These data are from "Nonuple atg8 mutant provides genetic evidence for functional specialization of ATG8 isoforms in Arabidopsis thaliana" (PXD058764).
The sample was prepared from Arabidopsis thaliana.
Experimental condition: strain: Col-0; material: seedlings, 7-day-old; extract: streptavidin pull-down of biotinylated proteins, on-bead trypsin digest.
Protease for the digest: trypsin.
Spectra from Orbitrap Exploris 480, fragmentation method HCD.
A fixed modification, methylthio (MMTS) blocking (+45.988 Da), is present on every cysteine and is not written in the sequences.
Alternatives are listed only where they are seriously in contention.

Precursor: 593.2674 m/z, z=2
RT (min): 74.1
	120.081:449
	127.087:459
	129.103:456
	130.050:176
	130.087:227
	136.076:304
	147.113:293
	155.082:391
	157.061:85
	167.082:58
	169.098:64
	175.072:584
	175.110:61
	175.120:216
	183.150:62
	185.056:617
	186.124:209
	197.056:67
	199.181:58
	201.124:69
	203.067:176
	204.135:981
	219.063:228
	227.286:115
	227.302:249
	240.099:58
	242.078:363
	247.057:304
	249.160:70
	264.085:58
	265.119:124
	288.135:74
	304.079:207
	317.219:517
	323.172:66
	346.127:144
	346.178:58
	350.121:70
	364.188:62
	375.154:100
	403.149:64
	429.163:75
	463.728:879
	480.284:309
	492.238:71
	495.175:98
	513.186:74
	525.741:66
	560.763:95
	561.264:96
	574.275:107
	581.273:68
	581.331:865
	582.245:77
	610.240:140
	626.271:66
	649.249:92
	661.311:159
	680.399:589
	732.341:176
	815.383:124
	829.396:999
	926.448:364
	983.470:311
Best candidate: DSGPCVTYIGK (confidence 99%)
Calculated mass: 1184.5206 Da
Error: -0.3 ppm
Bond coverage: 9 of 10
Organism: Arabidopsis thaliana
Measured neutral mass: 1184.520 Da
Residues whose order the peaks leave open: D1-S2
Peak labels: y1 at 147.113, y2 at 204.135, y3 at 317.219, y4 at 480.284, y5 at 581.331, y6 at 680.399, y7 at 829.396, y8 at 926.448, y8++ at 463.728, y9 at 983.470, y9++ at 492.238, b2 at 203.067, y1-H2O at 129.103, y1-NH3 at 130.087, y2-H2O at 186.124, b2-H2O at 185.056, b3-H2O at 242.078, a2 at 175.072, int GP-CO at 127.087, int GP at 155.082, int VT at 201.124, int PC-CO at 219.063, int PC at 247.057, int TY at 265.119, int GPC at 304.079, int PCV at 346.127, int VTY-H2O at 346.178, int CVT at 350.121, int VTY at 364.188, int GPCV at 403.149, int CVTY at 513.186, int PCVTY at 610.240, imm Y at 136.076